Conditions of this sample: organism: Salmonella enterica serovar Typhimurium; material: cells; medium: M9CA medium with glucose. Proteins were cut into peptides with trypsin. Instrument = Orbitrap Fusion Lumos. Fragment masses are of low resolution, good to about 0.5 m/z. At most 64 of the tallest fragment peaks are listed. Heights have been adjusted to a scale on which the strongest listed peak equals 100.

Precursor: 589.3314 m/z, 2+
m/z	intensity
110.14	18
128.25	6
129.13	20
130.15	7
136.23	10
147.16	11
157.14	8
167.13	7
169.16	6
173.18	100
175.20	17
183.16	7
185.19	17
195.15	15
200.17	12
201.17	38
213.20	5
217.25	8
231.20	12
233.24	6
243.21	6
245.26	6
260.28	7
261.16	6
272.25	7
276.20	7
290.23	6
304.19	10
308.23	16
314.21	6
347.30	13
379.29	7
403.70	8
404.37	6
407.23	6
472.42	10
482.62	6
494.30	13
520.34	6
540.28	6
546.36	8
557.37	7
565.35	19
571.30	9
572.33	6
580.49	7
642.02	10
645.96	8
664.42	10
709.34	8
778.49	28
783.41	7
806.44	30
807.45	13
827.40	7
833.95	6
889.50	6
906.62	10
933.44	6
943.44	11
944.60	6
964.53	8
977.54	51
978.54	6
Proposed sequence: TVAQNVAFSLK
Estimated probability: 0.99
Lower-ranked matches: -
Mods: none | Chemical formula: C53H88N14O16 | Theoretical neutral mass: 1176.6503 Da | Error: -1.7 ppm | Backbone bonds with an ion: 9 of 10 | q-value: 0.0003 | Measured neutral mass: 1176.648 Da | Residues whose order the peaks leave open: T1-V2
Interpreted peaks:
ion	m/z
y1+	147.16
y2+	260.28
y3+	347.30
y4+	494.30
y5+	565.35
y6+	664.42
y7+	778.49
y8+	906.62
y9+	977.54
b2+	201.17
b3+	272.25
y1-H2O+	129.13
y2-NH3+	243.21
y8-NH3+	889.50
b2-H2O+	183.16
a2+	173.18
precursor-H2O++	580.49
y9+ isotope	978.54